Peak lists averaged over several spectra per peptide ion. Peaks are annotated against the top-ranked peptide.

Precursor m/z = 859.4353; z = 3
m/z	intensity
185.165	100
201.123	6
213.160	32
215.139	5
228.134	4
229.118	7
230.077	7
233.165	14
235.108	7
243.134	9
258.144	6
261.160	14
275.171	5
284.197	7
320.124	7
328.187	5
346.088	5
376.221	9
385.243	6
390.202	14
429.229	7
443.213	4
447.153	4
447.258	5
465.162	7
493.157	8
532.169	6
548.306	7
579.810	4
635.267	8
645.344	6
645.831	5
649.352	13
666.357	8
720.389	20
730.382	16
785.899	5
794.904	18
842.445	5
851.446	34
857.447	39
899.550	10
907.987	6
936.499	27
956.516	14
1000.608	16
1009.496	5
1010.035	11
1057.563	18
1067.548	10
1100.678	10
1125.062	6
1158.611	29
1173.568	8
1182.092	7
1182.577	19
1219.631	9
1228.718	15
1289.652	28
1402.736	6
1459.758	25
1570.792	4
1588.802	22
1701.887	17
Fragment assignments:
275.171	y2 +QK
376.221	y3 +T
447.258	y4 +A
548.306	y5 +T
649.352	y6 +T
720.389	y7 +A
857.447	y8 +H
429.229	y8^2
956.516	y9 +V
1057.563	y10 +T
1158.611	y11 +T
579.810	y11^2
1289.652	y12 +M
1402.736	y13 +L
1459.758	y14 +G
730.382	y14^2
1588.802	y15 +E
794.904	y15^2
1701.887	y16 +I
851.446	y16^2
907.987	y17^2 +I
936.499	y18^2 +G
1010.035	y19^2 +F
1067.548	y20^2 +N[Deamidated]
1125.062	y21^2 +D
1182.577	y22^2 +N[Deamidated]
213.160	b2 +VI
328.187	b3 +N[Deamidated]
443.213	b4 +D
258.144	y2-NH3
1570.792	y15-H2O
785.899	y15-H2O^2
842.445	y16-H2O^2
1173.568	y22-H2O^2
185.165	a2
201.123	int(TV)
215.139	int(IE-CO)
229.118	int(IN[Deamidated])
243.134	int(IE)
284.197	int(GII)
320.124	int(N[Deamidated]FG)
346.088	int(N[Deamidated]DN[Deamidated])
493.157	int(N[Deamidated]DN[Deamidated]F)
Sequences that fit:
1. VIN[Deamidated]DN[Deamidated]FGIIEGLMTTVHATTATQK: 99%
Mods: deamidation on N3 and deamidation on N5
Cleavages seen: 21 of 23
Residues whose order the peaks leave open: V1-I2, Q23-K24

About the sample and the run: organism=Escherichia coli. The fragments were produced by HCD.